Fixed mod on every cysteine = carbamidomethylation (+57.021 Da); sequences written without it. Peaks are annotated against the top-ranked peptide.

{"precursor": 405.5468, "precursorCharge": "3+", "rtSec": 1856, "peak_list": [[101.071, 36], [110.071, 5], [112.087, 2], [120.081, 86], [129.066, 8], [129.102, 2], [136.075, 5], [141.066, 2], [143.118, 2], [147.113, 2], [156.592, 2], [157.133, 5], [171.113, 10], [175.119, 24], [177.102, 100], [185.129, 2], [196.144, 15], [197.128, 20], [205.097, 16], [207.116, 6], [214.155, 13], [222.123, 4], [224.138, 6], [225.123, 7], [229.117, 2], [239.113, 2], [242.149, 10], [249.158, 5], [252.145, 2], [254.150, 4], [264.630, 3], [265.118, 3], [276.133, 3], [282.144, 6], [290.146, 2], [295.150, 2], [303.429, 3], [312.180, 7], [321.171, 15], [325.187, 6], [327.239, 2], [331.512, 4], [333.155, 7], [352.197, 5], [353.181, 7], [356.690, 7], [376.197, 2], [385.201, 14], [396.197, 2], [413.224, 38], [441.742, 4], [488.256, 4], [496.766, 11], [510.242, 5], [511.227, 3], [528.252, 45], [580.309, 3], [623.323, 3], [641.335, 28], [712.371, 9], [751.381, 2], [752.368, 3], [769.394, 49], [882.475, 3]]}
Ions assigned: 175.119: y1; 312.180: y2; 156.592: y2++; 413.224: y3; 207.116: y3++; 528.252: y4; 264.630: y4++; 641.335: y5; 321.171: y5++; 712.371: y6; 356.690: y6++; 769.394: y7; 385.201: y7++; 882.475: y8; 441.742: y8++; 205.097: b2; 333.155: b3; 295.150: y2-NH3; 396.197: y3-NH3; 510.242: y4-H2O; 511.227: y4-NH3; 623.323: y5-H2O; 751.381: y7-H2O; 752.368: y7-NH3; 376.197: y7-H2O++; 496.766: y9-H2O++; 177.102: a2; 129.066: GA internal; 143.118: LG-CO internal; 157.133: AL-CO internal; 171.113: LG internal; 185.129: AL internal; 214.155: QL-CO internal; 229.117: LD internal; 239.113: TH internal; 242.149: QL internal; 276.133: FQ internal; 101.071: Imm-Q; 110.071: Imm-H; 112.087: Imm-R-NH3; 120.081: Imm-F
Candidate peptides:
1. GFQLGALDTHR, 99%
Modifications: none; Molecular formula: C53H83N17O16; Precursor mass error: -1.5 ppm; Cleavages seen: 9 of 10; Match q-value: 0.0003; Precursor neutral mass: 1213.619 Da; Residues the ladder does not order: G1-F2

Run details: Proteins were digested with trypsin. For these measurements the instrument was Q Exactive HF-X.